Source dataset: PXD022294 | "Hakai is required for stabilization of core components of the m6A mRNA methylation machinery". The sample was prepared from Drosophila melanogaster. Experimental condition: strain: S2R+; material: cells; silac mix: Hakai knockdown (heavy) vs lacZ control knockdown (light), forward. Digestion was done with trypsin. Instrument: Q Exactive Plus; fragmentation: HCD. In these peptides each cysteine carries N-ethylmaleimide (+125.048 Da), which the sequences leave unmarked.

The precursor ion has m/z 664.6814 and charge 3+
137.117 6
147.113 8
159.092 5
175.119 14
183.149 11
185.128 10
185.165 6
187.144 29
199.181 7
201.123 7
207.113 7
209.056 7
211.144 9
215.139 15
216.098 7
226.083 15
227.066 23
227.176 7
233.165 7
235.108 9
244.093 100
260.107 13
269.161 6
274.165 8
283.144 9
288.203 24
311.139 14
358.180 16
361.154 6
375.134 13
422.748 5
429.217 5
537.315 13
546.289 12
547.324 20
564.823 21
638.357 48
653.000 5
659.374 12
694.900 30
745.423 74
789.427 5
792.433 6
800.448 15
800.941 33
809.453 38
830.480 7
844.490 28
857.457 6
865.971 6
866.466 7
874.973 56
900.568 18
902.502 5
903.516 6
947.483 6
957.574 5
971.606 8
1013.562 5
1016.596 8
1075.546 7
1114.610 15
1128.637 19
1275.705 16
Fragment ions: b2 244.093 | y13++ 745.423 | y15++ 874.973 | y11++ 638.357 | y14++ 809.453 | y14-NH3++ 800.941 | y12++ 694.900 | internal TL-CO 187.144 | y7 844.490 | y2 288.203 | b2-NH3 227.066 | y10++ 564.823 | y10 1128.637 | y11 1275.705 | y14-H2O++ 800.448 | internal TL 215.139 | b2-H2O 226.083 | y1 175.119 | b3 375.134 | internal QM 260.107 | y4 546.289 | y5 659.374 | y15-NH3++ 866.466 | a2 216.098 | y15-H2O++ 865.971 | internal MQT 361.154 | y8 957.574 | y7++ 422.748
Best hit: DQMQTLFGNIGKIEEIR - high
Chemical formula: C86H142N24O28S
Monoisotopic mass: 1991.0146 Da
Backbone bonds with an ion: 12 of 16
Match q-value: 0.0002
From protein: Splicing factor SRp54 (Srp54, O61646)
Residues: 22-38
Observed mass: 1991.022 Da
Order not fixed by the main ion series: D1-Q2, G8-N9, G11-K12